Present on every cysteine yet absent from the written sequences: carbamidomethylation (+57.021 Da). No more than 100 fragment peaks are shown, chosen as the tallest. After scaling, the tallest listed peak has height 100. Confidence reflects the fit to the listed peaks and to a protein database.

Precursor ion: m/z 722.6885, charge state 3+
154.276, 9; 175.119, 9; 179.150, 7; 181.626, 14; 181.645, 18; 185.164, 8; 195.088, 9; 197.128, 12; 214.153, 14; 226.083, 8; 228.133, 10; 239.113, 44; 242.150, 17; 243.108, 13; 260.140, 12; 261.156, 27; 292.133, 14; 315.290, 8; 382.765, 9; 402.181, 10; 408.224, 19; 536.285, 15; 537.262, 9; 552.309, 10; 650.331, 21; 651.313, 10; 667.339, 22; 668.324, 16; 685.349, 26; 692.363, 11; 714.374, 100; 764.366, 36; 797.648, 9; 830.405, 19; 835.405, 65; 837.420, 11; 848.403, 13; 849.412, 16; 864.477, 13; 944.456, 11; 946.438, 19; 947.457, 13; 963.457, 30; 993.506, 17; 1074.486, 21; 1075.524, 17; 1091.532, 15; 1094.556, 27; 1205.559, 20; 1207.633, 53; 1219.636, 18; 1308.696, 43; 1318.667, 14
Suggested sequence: QLSLQDYLNQQANNQFNK (confident, 99%)
PTMs: none
Theoretical neutral mass: 2165.0501 Da
Explained intensity: 48%
Bonds covered: 12 of 17
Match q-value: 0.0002
Source protein: Suppressor protein STM1 (STM1, P39015)
Species: Saccharomyces cerevisiae
Neutral mass: 2165.044 Da
Specificity: one end was not made by the enzyme
Fragment matches: 214.153 -> a2 | 228.133 -> int LN | 242.150 -> b2 | 243.108 -> int NQ | 261.156 -> y2 | 408.224 -> y3 | 536.285 -> y4 | 552.309 -> b5-H2O | 650.331 -> y5 | 651.313 -> y11-NH3 2+ | 667.339 -> b6-H2O | 668.324 -> b6-NH3 | 685.349 -> b6 | 764.366 -> y6 | 830.405 -> b7-H2O | 835.405 -> y7 | 848.403 -> b7 | 944.456 -> b8-NH3 | 946.438 -> y8-NH3 | 963.457 -> y8 | 1074.486 -> y9-NH3 | 1075.524 -> b9 | 1091.532 -> y9 | 1205.559 -> y10 | 1318.667 -> y11

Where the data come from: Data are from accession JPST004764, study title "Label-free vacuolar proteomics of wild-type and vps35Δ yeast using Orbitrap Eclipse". Species sampled: Saccharomyces cerevisiae. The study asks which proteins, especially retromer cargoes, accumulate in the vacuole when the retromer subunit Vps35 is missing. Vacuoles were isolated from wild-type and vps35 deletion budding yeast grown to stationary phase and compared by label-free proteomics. The sample was digested using trypsin. The measurements used Orbitrap Eclipse as the mass spectrometer and HCD for fragmentation.